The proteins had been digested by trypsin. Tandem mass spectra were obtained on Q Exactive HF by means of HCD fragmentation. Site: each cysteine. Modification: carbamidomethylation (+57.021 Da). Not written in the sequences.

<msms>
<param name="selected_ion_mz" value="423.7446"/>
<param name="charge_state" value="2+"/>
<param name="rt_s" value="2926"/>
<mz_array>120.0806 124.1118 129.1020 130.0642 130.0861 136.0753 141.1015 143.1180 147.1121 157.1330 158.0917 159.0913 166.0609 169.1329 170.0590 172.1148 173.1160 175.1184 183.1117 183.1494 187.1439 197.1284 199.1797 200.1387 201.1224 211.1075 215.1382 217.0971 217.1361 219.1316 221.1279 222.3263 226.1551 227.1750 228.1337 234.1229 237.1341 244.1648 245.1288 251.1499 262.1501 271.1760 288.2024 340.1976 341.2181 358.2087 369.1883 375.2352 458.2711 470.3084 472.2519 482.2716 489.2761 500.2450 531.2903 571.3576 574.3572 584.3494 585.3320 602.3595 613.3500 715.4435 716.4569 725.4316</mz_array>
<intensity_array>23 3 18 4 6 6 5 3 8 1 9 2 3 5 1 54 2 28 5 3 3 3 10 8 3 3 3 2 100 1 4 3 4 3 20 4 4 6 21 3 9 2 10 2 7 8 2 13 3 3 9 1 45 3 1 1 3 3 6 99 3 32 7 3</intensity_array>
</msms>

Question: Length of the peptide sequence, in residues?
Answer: The peptide is 7 residues long.

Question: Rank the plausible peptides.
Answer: MLLNLSR
Chance of being right: 99%

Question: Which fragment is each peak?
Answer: {"158.09": "y1-NH3+", "175.12": "y1+", "183.11": "int LS-H2O", "199.18": "int LL-CO", "200.14": "int LN-CO", "201.12": "int LS", "217.14": "a2+", "227.18": "int LL", "228.13": "int LN", "245.13": "b2+", "262.15": "y2+", "341.22": "int LLN", "358.21": "b3+", "375.24": "y3+", "472.25": "b4+", "489.28": "y4+", "584.35": "y5-H2O+", "585.33": "b5+", "602.36": "y5+", "715.44": "y6+"}

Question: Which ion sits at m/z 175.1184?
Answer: That's y1+ at m/z 175.1184, in other words the last residue (R), charge 1+.

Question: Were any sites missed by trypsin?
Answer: No.

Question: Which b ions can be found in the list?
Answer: b2, b3, b4 and b5.